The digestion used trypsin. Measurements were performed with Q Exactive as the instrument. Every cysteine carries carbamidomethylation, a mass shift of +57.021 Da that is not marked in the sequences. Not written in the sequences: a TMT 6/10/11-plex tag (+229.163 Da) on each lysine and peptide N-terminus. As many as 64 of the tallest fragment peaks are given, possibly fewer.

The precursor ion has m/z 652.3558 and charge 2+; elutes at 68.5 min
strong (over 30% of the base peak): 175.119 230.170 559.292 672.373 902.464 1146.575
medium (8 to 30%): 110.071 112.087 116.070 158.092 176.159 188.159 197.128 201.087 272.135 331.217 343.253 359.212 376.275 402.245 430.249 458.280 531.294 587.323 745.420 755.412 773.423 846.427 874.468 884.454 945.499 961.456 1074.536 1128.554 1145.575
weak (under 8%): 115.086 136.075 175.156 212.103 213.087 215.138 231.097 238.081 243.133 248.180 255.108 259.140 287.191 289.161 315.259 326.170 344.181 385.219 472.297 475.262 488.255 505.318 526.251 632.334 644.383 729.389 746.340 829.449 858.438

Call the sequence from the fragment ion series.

The neutral mass is 1302.697 Da for the 2+ precursor at m/z 652.3558.

Reading from the C-terminal end, the y series starts at water plus a proton (19.018):
y1 175.119: +156.101 = R
y2 289.161: +114.042 = N
y3 402.245: +113.084 = L/I
y5 632.334: +230.089 = perhaps E + T, or M + V (order unknown)
y6 745.420: +113.086 = L/I
y7 874.468: +129.048 = E
y8 945.499: +71.031 = A
The whole peptide (MH+) lies 358.21 above the last y ion, matching E with the terminal +229.16

b ladder from the N-terminus, baseline proton = 1.007:
b1 359.212: +358.205 = E with the terminal +229.16
b2 430.249: +71.037 = A
b3 559.292: +129.043 = E
b4 672.373: +113.081 = L/I
b5 773.423: +101.050 = T
b6 902.464: +129.041 = E
Whole peptide (MH+, less water) minus the last b ion: 383.23 = unidentified residues

The matching sequence is EAELTEINR, which has a calculated mass of 1302.698 Da. Note that the steps do not separate L from I.

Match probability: 0.99
Annotated peaks: 230.170 tag ion, 559.292 b3, 175.119 y1, 902.464 b6, 672.373 b4, 359.212 b1, 773.423 b5, 402.245 y3, 331.217 a1, 158.092 y1-NH3, 745.420 y6, 755.412 b5-H2O, 272.135 y2-NH3, 430.249 b2, 874.468 y7, 945.499 y8, 884.454 b6-H2O, 201.087 int. AE, 197.128 int. LT-H2O, 112.087 immonium R-NH3, 289.161 y2, 326.170 int. ELT-H2O, 632.334 y5, 213.087 int. TE-H2O, 215.138 int. LT, 385.219 y3-NH3, 644.383 a4, 344.181 int. ELT, 231.097 int. TE, 243.133 int. EL